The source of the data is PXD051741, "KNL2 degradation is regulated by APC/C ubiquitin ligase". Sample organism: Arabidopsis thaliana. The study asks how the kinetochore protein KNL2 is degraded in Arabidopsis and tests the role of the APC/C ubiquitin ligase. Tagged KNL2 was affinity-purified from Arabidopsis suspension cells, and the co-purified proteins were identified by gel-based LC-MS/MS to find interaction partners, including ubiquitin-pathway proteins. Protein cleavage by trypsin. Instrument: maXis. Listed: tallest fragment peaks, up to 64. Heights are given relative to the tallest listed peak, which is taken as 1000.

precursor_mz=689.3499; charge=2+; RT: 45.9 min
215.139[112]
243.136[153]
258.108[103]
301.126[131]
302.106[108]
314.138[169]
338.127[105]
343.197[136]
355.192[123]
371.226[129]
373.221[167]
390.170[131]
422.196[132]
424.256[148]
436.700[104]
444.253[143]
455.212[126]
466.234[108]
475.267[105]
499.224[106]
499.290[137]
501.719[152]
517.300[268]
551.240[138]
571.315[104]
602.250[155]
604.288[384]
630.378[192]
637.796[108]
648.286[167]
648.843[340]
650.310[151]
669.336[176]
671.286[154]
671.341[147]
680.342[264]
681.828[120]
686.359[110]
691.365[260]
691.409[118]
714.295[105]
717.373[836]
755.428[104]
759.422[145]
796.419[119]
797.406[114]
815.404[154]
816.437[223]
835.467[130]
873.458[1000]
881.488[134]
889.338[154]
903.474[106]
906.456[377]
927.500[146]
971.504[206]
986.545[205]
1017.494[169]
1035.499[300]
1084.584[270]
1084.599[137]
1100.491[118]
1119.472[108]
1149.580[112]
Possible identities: {"QTLEM[Oxidation]EIQELK": "99%"}
Formula: C58H100N14O22S
Matched intensity: 28%
Cleavages seen: 5 of 10
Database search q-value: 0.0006
Matched peaks: [(343.197, "b3"), (371.226, "y3-18"), (390.170, "internal LEM[Oxidation]"), (455.212, "b4-17"), (499.290, "y4-18"), (517.300, "y4"), (602.250, "b5-17"), (630.378, "y5"), (680.342, "precursor-18^2"), (759.422, "y6"), (797.406, "b7-64"), (906.456, "y7"), (971.504, "y8-64"), (1017.494, "y8-18"), (1035.499, "y8"), (1084.584, "y9-64"), (1100.491, "b9-18")]